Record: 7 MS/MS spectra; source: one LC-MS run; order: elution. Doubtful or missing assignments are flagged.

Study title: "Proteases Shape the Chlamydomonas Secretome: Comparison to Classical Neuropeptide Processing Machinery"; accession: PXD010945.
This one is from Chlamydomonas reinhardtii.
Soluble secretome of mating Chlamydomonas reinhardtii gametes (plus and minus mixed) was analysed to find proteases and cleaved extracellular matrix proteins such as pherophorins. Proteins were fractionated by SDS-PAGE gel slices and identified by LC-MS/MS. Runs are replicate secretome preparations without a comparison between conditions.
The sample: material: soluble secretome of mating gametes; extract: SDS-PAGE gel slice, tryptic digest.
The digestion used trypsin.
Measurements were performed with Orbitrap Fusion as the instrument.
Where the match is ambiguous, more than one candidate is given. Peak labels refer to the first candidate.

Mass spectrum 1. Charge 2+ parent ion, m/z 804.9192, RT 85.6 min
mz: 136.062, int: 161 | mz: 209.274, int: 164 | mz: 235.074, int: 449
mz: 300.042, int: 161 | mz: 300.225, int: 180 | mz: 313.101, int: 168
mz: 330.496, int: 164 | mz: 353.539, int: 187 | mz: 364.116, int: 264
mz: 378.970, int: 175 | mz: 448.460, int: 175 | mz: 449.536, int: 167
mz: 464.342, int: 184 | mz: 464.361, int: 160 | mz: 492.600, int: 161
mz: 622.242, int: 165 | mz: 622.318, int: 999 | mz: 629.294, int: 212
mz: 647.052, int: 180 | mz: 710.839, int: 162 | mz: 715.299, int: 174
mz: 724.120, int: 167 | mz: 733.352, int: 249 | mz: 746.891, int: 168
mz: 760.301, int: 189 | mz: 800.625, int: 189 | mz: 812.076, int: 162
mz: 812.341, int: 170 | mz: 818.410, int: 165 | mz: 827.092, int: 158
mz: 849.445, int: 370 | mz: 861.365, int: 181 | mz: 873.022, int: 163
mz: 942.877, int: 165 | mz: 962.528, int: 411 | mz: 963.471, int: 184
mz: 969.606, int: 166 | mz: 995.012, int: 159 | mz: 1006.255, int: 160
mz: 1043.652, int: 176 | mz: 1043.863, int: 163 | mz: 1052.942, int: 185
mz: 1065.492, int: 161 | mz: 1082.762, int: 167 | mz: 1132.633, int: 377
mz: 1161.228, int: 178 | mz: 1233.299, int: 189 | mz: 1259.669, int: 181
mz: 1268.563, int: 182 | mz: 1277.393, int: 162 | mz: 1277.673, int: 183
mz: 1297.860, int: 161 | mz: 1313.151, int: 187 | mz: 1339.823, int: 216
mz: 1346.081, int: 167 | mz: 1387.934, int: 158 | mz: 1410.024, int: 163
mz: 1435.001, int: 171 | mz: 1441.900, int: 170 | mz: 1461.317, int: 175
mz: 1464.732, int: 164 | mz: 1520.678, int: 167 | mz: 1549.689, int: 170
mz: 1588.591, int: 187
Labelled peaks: 622.318 -> y5; 849.445 -> y7 +VQ; 962.528 -> y8 +L; 1132.633 -> y10 +GL; 235.074 -> b2 +M[Oxidation]S; 364.116 -> b3 +E; 733.352 -> y6-NH3; 629.294 -> b6-H2O
Top hit: M[Oxidation]SELGLLVQPSYQK [highly likely, 90%]

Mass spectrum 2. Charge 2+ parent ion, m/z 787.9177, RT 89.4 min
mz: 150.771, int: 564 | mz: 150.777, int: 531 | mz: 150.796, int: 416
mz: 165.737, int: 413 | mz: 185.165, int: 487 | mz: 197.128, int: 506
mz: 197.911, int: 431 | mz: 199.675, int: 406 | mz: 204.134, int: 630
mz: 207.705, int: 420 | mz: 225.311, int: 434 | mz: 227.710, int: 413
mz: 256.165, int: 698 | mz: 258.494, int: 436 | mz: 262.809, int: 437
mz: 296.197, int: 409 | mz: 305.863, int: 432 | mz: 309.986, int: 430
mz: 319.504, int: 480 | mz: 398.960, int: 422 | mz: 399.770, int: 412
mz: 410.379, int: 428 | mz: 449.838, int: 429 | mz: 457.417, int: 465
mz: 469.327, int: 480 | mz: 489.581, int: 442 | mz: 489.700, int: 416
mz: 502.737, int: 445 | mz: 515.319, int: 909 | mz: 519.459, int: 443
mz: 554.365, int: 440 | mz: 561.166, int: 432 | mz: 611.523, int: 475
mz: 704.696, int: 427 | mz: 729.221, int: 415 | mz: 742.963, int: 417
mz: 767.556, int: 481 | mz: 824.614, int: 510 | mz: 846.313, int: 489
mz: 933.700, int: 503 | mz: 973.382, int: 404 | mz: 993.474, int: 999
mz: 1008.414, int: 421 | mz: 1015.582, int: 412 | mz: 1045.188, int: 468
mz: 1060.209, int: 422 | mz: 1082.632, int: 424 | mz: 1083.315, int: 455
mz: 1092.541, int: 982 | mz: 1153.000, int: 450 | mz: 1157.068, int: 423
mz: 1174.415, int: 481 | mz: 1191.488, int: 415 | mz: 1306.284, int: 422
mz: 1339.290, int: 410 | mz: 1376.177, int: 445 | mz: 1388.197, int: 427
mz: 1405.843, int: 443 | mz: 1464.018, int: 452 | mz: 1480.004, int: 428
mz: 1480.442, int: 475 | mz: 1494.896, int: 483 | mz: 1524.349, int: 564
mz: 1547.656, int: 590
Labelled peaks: 204.134 -> y2 +GK; 515.319 -> y5 +PTL; 993.474 -> y9; 1092.541 -> y10 +V; 256.165 -> b3 +AAL
Top hit: AALAGVVMEM[Oxidation]APTLGK [about even, 60%]; alternatively AALAGVVM[Oxidation]EMAPTLGK [less likely, 30%]
The doubt is over which residue is modified.

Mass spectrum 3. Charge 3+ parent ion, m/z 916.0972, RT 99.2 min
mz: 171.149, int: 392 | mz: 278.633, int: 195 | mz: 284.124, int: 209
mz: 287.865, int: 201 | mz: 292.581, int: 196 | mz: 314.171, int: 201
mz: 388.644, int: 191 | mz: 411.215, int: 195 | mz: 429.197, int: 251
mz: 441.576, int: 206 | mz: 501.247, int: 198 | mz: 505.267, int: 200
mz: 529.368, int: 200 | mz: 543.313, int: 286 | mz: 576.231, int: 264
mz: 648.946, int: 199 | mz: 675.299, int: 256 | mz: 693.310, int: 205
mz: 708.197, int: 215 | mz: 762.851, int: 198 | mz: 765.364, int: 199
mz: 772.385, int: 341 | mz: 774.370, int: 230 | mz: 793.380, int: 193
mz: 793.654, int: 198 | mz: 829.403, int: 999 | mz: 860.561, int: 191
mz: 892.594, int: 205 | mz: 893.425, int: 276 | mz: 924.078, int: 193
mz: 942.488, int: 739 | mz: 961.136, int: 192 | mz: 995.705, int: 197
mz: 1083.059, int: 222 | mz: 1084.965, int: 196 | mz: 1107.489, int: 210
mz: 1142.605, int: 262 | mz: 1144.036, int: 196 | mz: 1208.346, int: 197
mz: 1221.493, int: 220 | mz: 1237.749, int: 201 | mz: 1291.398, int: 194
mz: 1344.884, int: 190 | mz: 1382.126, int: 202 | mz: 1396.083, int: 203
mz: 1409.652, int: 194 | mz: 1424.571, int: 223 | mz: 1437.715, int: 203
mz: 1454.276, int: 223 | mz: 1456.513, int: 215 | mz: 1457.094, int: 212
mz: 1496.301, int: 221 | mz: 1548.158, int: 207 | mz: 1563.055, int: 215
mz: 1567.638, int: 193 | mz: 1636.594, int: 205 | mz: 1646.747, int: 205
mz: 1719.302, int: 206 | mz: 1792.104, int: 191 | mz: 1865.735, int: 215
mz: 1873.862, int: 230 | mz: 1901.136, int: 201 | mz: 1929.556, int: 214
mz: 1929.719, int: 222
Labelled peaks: 543.313 -> y5; 772.385 -> y7 +DN; 829.403 -> y8 +G; 942.488 -> y9 +I; 1142.605 -> y11 +SI; 314.171 -> b3 +VVD; 429.197 -> b4 +D; 693.310 -> b6 +YT; 893.425 -> b8 +VT; 765.364 -> y15-NH3²⁺; 675.299 -> b6-H2O; 774.370 -> b7-H2O; 171.149 -> a2; 284.124 -> int(PAD)
Top hit: VVDDYTVTYGSDM[Oxidation]AASIIGDNPADLK [highly likely, 90%]

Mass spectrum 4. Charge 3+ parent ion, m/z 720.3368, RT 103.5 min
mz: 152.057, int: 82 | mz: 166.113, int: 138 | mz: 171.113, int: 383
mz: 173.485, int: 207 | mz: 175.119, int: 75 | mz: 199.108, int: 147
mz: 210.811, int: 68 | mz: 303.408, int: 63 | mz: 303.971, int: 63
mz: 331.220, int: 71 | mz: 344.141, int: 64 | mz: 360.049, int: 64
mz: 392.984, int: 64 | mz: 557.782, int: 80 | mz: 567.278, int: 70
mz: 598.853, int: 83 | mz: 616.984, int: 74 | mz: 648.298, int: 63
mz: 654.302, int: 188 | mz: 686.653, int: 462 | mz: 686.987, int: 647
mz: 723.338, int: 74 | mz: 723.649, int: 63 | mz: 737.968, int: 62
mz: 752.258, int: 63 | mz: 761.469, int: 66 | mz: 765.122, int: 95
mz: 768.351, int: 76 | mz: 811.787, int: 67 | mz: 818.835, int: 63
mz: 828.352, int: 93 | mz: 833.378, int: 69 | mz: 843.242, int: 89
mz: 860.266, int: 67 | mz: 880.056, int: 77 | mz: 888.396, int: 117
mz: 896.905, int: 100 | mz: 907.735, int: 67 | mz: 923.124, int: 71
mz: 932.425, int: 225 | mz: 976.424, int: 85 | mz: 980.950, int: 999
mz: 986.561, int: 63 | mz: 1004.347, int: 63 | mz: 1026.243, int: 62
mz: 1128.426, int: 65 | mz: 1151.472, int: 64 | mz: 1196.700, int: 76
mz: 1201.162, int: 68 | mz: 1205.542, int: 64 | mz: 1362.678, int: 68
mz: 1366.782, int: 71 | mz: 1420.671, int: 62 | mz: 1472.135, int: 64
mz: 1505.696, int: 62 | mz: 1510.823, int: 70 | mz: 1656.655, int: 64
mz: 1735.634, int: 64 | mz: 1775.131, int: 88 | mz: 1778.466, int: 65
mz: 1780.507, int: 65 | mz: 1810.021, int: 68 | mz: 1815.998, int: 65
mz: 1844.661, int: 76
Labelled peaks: 175.119 -> y1 +R; 331.220 -> y2 +R; 166.113 -> y2²⁺; 567.278 -> y8²⁺; 768.351 -> y11²⁺ +TWD; 896.905 -> y13²⁺ +QE; 932.425 -> y14²⁺ +A; 980.950 -> y15²⁺ +P; 654.302 -> y15³⁺; 686.653 -> y16³⁺ +P; 199.108 -> b2 +TP; 888.396 -> y13-NH3²⁺; 171.113 -> a2; 686.987 -> y16³⁺ 13C
Top hit: TPPAQETWDVWTWDDRR [highly likely, 90%]

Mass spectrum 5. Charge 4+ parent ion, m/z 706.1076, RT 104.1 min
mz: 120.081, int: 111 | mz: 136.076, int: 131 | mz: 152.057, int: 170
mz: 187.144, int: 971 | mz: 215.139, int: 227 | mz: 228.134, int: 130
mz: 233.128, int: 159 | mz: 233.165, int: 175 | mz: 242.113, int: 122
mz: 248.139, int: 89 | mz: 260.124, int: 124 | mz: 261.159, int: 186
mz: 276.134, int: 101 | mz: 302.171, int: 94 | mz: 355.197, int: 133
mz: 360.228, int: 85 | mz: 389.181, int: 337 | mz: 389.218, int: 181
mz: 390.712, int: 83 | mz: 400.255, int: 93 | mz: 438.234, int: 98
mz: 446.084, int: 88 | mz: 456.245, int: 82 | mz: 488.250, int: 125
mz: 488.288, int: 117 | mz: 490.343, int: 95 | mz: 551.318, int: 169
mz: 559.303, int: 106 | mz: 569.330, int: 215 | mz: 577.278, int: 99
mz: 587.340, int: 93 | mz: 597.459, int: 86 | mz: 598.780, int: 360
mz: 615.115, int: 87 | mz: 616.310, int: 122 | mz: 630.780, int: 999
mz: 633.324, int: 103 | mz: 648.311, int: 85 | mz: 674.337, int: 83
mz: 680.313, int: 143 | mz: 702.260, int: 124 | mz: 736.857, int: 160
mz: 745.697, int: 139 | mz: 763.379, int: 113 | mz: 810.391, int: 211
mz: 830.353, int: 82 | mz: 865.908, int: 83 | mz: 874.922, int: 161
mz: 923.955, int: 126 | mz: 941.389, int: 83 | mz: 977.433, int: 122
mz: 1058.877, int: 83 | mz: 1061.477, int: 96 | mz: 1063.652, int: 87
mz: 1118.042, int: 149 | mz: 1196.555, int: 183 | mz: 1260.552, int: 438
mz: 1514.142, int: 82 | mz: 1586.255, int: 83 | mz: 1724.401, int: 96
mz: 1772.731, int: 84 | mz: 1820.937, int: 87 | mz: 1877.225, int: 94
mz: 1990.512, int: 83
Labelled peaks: 559.303 -> y4; 977.433 -> y8; 1260.552 -> y11 +PGE; 630.780 -> y11²⁺; 680.313 -> y12²⁺ +V; 736.857 -> y13²⁺ +L; 810.391 -> y14²⁺ +F; 923.955 -> y16²⁺ +VQ; 616.310 -> y16³⁺; 1118.042 -> y19²⁺ +PYQ; 745.697 -> y19³⁺; 215.139 -> b2 +TL; 302.171 -> b3 +S; 587.340 -> b6 +ATL; 1196.555 -> y11-CH4SO; 598.780 -> y11-CH4SO²⁺; 648.311 -> y12-CH4SO²⁺; 865.908 -> y15-NH3²⁺; 355.197 -> b4-H2O; 456.245 -> b5-H2O; 569.330 -> b6-H2O; 187.144 -> a2; 228.134 -> int(QV); 233.165 -> int(FL-CO); 242.113 -> int(SAT-H2O); 248.139 -> int(QF-CO); 260.124 -> int(SAT); 261.159 -> int(FL); 276.134 -> int(QF); 360.228 -> int(FLV); 389.181 -> int(PYQ); 389.218 -> int(QFL); 488.250 -> int(PYQV); 488.288 -> int(VQFL); 763.379 -> int(PYQVQF); 120.081 -> Imm-F; 136.076 -> Imm-Y
Top hit: TLSATLPYQVQFLVPGESDTDKHM[Oxidation]K [highly likely, 90%]

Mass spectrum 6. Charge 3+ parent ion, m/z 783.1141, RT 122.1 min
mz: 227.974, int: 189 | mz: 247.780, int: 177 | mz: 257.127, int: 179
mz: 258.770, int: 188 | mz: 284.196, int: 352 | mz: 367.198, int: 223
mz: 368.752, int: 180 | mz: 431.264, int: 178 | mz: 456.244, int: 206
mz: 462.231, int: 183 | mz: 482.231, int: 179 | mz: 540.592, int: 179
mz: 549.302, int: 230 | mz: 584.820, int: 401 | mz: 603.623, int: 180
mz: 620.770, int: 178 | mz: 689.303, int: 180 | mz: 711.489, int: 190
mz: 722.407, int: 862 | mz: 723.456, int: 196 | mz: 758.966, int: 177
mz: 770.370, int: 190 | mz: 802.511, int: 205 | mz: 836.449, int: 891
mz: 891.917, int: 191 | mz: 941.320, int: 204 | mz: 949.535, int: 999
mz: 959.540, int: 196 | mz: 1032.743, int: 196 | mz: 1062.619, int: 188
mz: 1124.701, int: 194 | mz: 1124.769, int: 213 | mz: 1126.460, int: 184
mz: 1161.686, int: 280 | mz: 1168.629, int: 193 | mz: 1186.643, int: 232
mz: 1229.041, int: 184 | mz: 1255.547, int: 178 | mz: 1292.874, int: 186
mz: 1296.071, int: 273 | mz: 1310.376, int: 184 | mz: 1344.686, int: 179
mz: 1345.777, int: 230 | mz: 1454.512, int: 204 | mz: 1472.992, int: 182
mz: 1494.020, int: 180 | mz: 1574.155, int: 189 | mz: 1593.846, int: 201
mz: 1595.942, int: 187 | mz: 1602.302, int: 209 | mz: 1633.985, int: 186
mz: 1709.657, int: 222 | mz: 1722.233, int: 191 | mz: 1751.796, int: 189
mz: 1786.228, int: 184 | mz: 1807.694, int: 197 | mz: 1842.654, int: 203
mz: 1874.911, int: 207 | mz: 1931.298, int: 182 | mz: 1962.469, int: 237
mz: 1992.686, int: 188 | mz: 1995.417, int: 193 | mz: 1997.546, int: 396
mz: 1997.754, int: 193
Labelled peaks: 722.407 -> y6; 836.449 -> y7 +N; 949.535 -> y8 +L; 1062.619 -> y9 +L; 1161.686 -> y10 +V; 284.196 -> b3 +LGL; 431.264 -> b4 +F; 1186.643 -> b13; 1168.629 -> b13-H2O; 456.244 -> int(PSVTA)
Top hit: LGLFPSVTAAGTAVLLNPTLTYK [highly likely, 90%]

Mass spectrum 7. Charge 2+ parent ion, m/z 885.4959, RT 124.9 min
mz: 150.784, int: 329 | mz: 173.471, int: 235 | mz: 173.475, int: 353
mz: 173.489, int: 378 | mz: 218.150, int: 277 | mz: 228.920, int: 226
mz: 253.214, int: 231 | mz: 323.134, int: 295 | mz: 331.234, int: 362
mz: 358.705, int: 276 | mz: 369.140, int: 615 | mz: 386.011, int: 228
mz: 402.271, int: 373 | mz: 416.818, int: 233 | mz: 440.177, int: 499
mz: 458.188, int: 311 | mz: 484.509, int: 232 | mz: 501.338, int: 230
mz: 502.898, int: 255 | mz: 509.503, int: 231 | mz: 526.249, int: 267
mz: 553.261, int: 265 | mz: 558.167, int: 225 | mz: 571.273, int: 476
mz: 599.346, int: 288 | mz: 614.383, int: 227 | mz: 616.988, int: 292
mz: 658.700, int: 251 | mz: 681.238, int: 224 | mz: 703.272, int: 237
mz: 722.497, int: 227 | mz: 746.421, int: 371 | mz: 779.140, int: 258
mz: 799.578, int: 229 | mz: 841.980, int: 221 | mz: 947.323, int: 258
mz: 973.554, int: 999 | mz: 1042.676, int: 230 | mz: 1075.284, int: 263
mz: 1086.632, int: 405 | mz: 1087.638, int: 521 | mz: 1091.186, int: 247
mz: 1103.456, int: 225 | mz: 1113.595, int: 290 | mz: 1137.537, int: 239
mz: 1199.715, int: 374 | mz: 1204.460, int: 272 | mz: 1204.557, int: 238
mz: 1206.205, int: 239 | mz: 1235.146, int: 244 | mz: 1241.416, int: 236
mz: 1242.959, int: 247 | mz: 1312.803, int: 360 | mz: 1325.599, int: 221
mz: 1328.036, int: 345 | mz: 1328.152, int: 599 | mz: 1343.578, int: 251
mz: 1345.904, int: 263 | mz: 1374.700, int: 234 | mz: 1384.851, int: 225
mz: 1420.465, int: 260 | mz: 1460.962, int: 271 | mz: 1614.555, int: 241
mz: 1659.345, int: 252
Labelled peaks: 218.150 -> y2 +AK; 331.234 -> y3 +L; 402.271 -> y4 +A; 501.338 -> y5 +V; 746.421 -> y7 +NM; 973.554 -> y9 +VQ; 1086.632 -> y10 +L; 1199.715 -> y11 +L; 1312.803 -> y12 +L; 458.188 -> b5; 571.273 -> b6 +L; 369.140 -> b4-H2O; 440.177 -> b5-H2O; 553.261 -> b6-H2O; 1087.638 -> y10 13C
Top hit: EGEAALLLVQNMVALAK [almost certain, 99%]